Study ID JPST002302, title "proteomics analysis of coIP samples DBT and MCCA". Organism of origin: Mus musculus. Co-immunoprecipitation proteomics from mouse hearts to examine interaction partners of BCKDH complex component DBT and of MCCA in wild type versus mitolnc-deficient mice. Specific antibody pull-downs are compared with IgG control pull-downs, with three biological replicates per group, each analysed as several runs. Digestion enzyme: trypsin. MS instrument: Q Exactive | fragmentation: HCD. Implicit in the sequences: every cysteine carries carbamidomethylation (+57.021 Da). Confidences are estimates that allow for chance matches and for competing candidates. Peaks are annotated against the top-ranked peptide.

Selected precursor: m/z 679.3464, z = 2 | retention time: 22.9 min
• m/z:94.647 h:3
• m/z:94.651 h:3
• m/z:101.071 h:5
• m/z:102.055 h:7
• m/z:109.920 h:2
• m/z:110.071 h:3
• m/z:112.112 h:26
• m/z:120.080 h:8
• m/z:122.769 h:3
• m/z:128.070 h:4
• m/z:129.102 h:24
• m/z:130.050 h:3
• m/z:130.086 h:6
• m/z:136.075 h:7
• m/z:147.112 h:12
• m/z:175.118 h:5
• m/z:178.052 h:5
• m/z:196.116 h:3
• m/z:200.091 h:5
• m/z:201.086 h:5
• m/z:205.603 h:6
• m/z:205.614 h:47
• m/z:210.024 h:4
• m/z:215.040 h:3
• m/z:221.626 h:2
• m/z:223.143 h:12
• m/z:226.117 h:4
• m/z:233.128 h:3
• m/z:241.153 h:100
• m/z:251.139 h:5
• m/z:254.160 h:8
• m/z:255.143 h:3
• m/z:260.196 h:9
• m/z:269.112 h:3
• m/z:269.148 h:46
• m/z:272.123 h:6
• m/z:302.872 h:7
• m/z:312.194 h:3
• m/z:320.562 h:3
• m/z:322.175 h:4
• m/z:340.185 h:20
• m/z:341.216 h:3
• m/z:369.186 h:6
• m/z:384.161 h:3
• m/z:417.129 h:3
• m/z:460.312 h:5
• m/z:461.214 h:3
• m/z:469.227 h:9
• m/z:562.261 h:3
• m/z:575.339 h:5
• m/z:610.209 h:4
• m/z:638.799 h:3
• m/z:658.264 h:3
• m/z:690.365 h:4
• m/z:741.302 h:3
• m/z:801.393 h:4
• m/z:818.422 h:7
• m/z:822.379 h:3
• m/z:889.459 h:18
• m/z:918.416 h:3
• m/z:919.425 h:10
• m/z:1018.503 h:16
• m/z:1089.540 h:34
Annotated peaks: immonium Q = 101.071, immonium E = 102.055, a1 = 128.070, y1-H2O = 129.102, y1-NH3 = 130.086, y1 = 147.112, internal-AE = 201.086, a2 = 241.153, b2-H2O = 251.139, y2 = 260.196, b2 = 269.148, internal-AEA = 272.123, a3 = 312.194, b3-H2O = 322.175, b3 = 340.185, y4 = 460.312, b4 = 469.227, y5 = 575.339, y6 = 690.365, y7-NH3 = 801.393, y7 = 818.422, y8 = 889.459, y9 = 1018.503, y10 = 1089.540
Possible sequences:
1) [Delta:H(2)C(2)]-ELAEAQDDSILK [probable, 85%]
Mass error: +0.7 ppm | Backbone bonds with an ion: 9 of 11 | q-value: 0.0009 | Protein match: ATP synthase F(0) complex subunit e, mitochondrial (Atp5me, Q06185) | Organism: Mus musculus | Observed mass: 1356.678 Da